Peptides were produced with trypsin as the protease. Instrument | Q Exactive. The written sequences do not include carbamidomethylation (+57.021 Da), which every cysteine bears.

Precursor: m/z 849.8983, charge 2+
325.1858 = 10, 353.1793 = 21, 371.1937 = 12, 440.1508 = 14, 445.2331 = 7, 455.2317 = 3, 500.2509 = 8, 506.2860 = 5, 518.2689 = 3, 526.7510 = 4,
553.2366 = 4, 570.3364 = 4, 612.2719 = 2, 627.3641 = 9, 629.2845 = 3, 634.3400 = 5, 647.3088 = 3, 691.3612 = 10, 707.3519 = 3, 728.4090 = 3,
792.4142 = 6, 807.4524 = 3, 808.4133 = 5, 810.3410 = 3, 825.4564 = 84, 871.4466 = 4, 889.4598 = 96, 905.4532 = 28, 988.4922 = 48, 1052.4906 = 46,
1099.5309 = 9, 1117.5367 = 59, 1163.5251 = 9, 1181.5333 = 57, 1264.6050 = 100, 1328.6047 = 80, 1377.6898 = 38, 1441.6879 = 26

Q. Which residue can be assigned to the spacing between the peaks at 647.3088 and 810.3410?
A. Observed difference: 163.0322. Matching residue: methionine (M) with dioxidation. Residue mass: 163.0303.

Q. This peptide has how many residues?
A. 15 residues in total.

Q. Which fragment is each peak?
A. b3-H2O+ 353.18; b3+ 371.19; internal FEM[+31.9898] 440.15; y9++ 445.23; b4-H2O+ 500.25; y4+ 506.29; b4+ 518.27; y10++ 526.75; internal IFEM[+31.9898] 553.24; y6-CH4SO+ 570.34; y7-CH4SO+ 627.36; y6+ 634.34; b5+ 647.31; y7+ 691.36; y8-CH4SO+ 728.41; y8+ 792.41; b6+ 810.34; y9-H2O+ 871.45; y9+ 889.46; y10-CH4SO+ 988.49; y10+ 1052.49; y11-CH4SO+ 1117.54; y11-H2O+ 1163.53; y11+ 1181.53; y12-CH4SO+ 1264.61; y12+ 1328.60; y13-CH4SO+ 1377.69; y13+ 1441.69

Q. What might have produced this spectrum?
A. {"EQIFEM[+31.9898]PTGGAAIM[+15.9949]R": "90%"}

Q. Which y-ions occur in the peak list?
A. y4, y6, y7, y8, y9, y10, y11, y12 and y13.

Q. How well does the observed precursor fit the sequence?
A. The theoretical m/z is 849.8949, which gives an error of +4.0 ppm.

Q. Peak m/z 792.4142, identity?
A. You are looking at y8+ at m/z 792.4142, which corresponds to the last 8 residues (TGGAAIMR), charge 1+.

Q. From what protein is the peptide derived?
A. Photosystem I reaction center subunit II-1, chloroplastic (psaD1, Q9S7H1), residues 107 to 121; it is shared, with other genes numbering 2.